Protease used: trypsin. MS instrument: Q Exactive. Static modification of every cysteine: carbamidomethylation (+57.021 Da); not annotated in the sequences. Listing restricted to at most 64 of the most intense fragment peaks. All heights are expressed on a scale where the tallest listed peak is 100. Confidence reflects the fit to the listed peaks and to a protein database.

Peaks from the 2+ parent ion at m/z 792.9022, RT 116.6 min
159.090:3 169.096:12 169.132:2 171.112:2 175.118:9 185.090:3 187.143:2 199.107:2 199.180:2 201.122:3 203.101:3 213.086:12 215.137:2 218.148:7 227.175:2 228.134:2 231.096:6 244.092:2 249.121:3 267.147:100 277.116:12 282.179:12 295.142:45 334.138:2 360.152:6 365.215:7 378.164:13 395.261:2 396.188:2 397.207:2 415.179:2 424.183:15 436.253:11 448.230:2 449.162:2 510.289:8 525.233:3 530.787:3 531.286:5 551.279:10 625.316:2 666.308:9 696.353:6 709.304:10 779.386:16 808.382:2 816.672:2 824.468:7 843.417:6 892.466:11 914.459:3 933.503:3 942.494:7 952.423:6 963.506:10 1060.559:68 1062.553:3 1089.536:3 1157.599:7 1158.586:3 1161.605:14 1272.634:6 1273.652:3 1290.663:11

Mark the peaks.
y2 at 218.148 | y3 at 365.215 | y4 at 436.253 | y5 at 551.279 | y6 at 666.308 | y7 at 779.386 | y8 at 892.466 | y9 at 963.506 | y10 at 1060.559 | y10++ at 530.787 | y11 at 1161.605 | y12 at 1290.663 | b2 at 295.142 | b3 at 424.183 | b4 at 525.233 | y2-NH3 at 201.122 | y12-H2O at 1272.634 | a2 at 267.147 | a3 at 396.188 | int. PA at 169.096 | int. TP-CO at 171.112 | int. TP at 199.107 | int. LL-CO at 199.180 | int. ET-CO at 203.101 | int. ET-H2O at 213.086 | int. LL at 227.175 | int. ET at 231.096 | int. FE-CO at 249.121 | int. FE at 277.116 | int. PAL at 282.179 | int. DAF at 334.138 | int. FET-H2O at 360.152 | int. FET at 378.164 | int. PALL at 395.261 | int. LDDA at 415.179 | int. DDAF at 449.162 | int. PALLD at 510.289 | int. PALLDD at 625.316

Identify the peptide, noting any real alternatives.
FFETPALLDDAFAK, very strong, 99%